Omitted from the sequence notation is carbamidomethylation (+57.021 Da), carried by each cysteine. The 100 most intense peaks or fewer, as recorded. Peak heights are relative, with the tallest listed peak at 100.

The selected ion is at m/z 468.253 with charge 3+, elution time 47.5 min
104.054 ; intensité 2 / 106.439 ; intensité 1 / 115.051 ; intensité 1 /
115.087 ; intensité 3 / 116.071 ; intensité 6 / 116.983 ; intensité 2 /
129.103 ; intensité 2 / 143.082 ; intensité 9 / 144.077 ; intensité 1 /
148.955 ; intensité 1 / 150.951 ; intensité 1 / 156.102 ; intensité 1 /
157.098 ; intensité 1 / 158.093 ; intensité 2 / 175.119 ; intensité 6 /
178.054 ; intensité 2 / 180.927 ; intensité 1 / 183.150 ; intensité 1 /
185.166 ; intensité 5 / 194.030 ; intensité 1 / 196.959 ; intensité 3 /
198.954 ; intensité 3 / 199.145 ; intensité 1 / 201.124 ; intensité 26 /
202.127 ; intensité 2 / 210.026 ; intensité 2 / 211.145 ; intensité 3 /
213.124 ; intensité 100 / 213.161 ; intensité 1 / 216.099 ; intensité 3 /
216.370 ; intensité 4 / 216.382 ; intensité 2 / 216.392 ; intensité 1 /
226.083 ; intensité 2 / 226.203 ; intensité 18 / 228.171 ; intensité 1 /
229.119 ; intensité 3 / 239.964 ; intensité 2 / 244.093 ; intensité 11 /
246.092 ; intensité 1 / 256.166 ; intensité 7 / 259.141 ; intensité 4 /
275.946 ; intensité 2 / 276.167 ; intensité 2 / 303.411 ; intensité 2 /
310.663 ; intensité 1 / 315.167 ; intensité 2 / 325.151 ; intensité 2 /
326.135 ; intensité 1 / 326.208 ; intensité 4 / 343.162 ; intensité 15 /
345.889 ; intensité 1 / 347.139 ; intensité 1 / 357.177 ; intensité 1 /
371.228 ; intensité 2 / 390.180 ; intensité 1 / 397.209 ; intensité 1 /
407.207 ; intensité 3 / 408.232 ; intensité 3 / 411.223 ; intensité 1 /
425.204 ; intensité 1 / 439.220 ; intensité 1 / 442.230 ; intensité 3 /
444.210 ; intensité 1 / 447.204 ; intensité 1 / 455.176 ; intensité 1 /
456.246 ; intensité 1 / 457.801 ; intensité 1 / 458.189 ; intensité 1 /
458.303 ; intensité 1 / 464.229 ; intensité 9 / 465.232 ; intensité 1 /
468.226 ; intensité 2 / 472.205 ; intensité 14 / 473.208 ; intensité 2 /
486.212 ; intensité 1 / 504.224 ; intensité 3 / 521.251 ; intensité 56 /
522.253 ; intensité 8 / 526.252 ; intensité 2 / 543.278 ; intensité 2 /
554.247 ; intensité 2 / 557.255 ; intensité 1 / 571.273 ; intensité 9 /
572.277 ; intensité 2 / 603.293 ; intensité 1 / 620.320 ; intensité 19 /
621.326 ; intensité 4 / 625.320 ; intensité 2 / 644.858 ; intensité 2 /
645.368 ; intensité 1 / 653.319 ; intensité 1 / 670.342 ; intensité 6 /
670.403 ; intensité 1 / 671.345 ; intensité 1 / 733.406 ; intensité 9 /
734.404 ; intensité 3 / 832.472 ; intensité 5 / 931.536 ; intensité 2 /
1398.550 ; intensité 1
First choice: DINEVVLVGGMTR
How sure: 99%
Close rivals: none close
Mods: none
Monoisotopic mass: 1401.7286 Da
Share of listed intensity explained: 56%
Bond coverage: 11 of 12
From protein: Chaperone protein DnaK (dnaK, A0A0S4KWA8)
Protein positions: 328-340
Protein's organism: Candidatus Nitrospira
Order not fixed by the main ion series: D1-I2
Fragment assignments:
104.054: imm M
115.051: internal-GG
129.103: internal-VG-CO
157.098: internal-VG
158.093: y1-NH3
175.119: y1
185.166: internal-VL-CO
199.145: internal-VV
201.124: a2
202.127: a2 13C
213.161: internal-VL
216.099: internal-NE-CO
226.083: internal-NE-H2O
229.119: b2
244.093: internal-NE
246.092: internal-GGM
259.141: y2-NH3
276.167: y2
310.663: y6++
315.167: a3
325.151: b3-H2O
326.135: b3-NH3
343.162: b3
347.139: internal-GGMT
357.177: internal-INE
390.180: y3-NH3
407.207: y3
442.230: internal-NEVV
444.210: a4
447.204: y4-NH3
455.176: b4-NH3
456.246: internal-INEV
464.229: y4
465.232: y4 13C
472.205: b4
473.208: b4 13C
504.224: y5-NH3
521.251: y5
522.253: y5 13C
543.278: a5
554.247: b5-NH3
571.273: b5
572.277: b5 13C
603.293: y6-NH3
620.320: y6
621.326: y6 13C
653.319: b6-NH3
670.342: b6
671.345: b6 13C
733.406: y7
734.404: y7 13C
832.472: y8
931.536: y9

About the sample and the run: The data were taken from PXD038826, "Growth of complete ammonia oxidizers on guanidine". Sample organism: Candidatus Nitrospira inopinata. Enzyme used for proteolysis: trypsin. Fragment spectra were generated by HCD and measured on Q Exactive HF.